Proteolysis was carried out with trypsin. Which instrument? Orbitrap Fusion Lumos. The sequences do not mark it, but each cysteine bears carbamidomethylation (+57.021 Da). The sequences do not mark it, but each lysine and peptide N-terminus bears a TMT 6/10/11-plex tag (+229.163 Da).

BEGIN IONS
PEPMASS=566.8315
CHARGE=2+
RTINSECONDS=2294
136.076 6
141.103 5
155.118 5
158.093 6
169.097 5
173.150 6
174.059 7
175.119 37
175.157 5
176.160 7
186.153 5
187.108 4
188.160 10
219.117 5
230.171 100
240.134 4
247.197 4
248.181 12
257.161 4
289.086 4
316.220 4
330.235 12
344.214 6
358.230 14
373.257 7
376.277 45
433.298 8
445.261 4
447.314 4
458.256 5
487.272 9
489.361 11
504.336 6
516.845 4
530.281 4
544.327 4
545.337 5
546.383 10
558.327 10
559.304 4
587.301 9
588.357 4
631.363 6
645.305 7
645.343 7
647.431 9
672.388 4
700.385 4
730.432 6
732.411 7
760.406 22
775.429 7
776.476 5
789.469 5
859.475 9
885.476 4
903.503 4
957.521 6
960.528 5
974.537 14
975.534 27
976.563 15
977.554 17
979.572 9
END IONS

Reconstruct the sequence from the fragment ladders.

The uncharged mass of the precursor at m/z 566.8315 (2+) is 1131.648 Da.

Series: y; read from: C-terminus; start: water plus a proton (19.018):
y1 175.119: +156.101 = R
y3 373.257: +198.138 = maybe V + V
y ion 775.429: +402.172 = a gap that this step does not resolve
The gap from the last y ion to the whole peptide (MH+) is 357.23, which corresponds to Q with the terminal +229.16

b ions read from the N-terminal end; the starting point is a proton (1.007):
b1 358.230: +357.223 = Q with the terminal +229.16
b2 445.261: +87.031 = S
b3 544.327: +99.066 = V
b4 631.363: +87.036 = S
b5 760.406: +129.043 = E
b6 859.475: +99.069 = V
The last b ion falls 255.17 short of MH+ minus water, which corresponds to a gap consistent with R + V

From b 859.475, y 175.119 and the neutral mass: 99.07 = V

The assignment is QSVSEVVR, and calculation gives its mass as 1131.645 Da.

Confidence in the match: confident
Annotation:
175.119,y1
373.257,y3
775.429,y7
358.230,b1
445.261,b2
544.327,b3
631.363,b4
760.406,b5
859.475,b6
158.093,y1-NH3
257.161,y2-NH3
330.235,a1
732.411,a5
230.171,cleaved tag